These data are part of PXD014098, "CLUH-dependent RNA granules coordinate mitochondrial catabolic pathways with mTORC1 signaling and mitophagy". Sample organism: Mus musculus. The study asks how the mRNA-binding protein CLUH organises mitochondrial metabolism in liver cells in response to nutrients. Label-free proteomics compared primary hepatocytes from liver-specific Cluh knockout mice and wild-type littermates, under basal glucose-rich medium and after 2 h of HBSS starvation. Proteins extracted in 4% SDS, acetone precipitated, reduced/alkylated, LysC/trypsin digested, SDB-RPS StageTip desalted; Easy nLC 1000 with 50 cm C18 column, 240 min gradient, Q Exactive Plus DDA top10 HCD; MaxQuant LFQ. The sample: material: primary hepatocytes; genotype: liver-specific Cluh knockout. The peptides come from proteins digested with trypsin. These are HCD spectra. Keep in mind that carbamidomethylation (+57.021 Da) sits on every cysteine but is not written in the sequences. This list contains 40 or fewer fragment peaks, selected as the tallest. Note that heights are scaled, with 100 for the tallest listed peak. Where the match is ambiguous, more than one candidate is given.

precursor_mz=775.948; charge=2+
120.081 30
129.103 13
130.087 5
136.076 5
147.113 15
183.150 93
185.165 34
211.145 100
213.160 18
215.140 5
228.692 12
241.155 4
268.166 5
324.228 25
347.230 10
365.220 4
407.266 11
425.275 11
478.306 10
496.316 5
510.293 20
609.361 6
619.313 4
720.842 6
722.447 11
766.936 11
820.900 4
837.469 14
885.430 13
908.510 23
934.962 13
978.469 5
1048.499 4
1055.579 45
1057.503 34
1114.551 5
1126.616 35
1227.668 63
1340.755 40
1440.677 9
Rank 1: PLLTAFADIVYSLK, firm, 99%
Calculated mass: 1549.8756 Da
Intensity explained: 84%
Bonds covered: 11 of 13
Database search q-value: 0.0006
Taxon: Mus musculus
Measured neutral mass: 1549.881 Da
Order not shown by the fragments: P1-L2, S12-L13
Fragment matches:
imm. F: 120.081
y1-H2O: 129.103
y1-NH3: 130.087
imm. Y: 136.076
y1: 147.113
a2: 183.150
internal IV-CO: 185.165
b2: 211.145
internal IV: 213.160
internal LT: 215.140
b3: 324.228
y3: 347.230
b4-H2O: 407.266
b4: 425.275
b5-H2O: 478.306
b5: 496.316
y4: 510.293
y5: 609.361
y6: 722.447
p-H2O(2+): 766.936
y7: 837.469
y8: 908.510
y9: 1055.579
y10: 1126.616
y11: 1227.668
y12: 1340.755